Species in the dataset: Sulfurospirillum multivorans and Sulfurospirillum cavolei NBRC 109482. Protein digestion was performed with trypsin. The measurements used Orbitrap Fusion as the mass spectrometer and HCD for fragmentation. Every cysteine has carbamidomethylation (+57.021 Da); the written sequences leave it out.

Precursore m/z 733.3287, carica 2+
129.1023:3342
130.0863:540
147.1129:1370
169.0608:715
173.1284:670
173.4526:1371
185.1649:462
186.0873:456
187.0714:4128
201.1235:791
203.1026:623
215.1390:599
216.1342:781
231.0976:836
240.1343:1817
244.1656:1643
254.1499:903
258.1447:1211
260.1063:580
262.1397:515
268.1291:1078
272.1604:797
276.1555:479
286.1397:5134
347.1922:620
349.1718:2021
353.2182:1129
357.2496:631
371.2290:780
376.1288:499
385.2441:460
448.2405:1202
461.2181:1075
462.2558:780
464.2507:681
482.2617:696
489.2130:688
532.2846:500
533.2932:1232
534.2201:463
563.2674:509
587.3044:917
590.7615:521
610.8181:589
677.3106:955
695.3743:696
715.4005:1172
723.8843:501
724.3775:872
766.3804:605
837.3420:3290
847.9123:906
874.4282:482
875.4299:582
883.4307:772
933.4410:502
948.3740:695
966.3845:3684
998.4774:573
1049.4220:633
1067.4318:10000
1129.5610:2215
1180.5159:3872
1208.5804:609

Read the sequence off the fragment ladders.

Precursor record: m/z 733.3287 | charge 2+ | neutral mass 1464.643 Da.

We read the y series from the C-terminus, starting from water plus a proton (19.018):
y1 147.1129: +128.0951 = K
y2 276.1555: +129.0426 = E
y3 347.1922: +71.0367 = A
y4 448.2405: +101.0483 = T
y5 563.2674: +115.0269 = D
y6 677.3106: +114.0432 = N
y7 837.3420: +160.0314 = C(+57.02)
y8 966.3845: +129.0425 = E
y9 1067.4318: +101.0473 = T
y10 1180.5159: +113.0841 = L/I
From the last y ion to the intact peptide (MH+): 285.13 = tentatively E + R, or V + W, order unknown

Take a proton (1.007) as the start and read the b series from the N-terminus:
b? 187.0714: +186.0641 = tentatively W, or A + D, or E + G, order unknown
b? 286.1397: +99.0683 = V

Reading, N- to C-terminus: <gap 186.0641>VLTECNDTAEK (unresolved stretches are given as masses). L stands for leucine or isoleucine, which have the same mass.

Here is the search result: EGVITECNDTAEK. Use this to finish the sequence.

Gap 186.0641 -> EG (186.064)
Whole peptide: calculated 1464.640 Da, measured 1464.643.

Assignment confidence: very high
Assignments:
1067.4318,y(9)
286.1397,b(3)
187.0714,b(2)
1180.5159,y(10)
966.3845,y(8)
129.1023,y(1)-H2O
837.3420,y(7)
147.1129,y(1)
258.1447,a(3)
448.2405,y(4)
268.1291,b(3)-H2O
677.3106,y(6)
231.0976,internal TE
371.2290,internal GVIT
169.0608,b(2)-H2O
482.2617,b(5)-H2O
948.3740,y(8)-H2O
1049.4220,y(9)-H2O
203.1026,internal TE-CO
347.1922,y(3)
215.1390,internal IT
130.0863,y(1)-NH3
590.7615,y(10)++
563.2674,y(5)
276.1555,y(2)
534.2201,y(9)++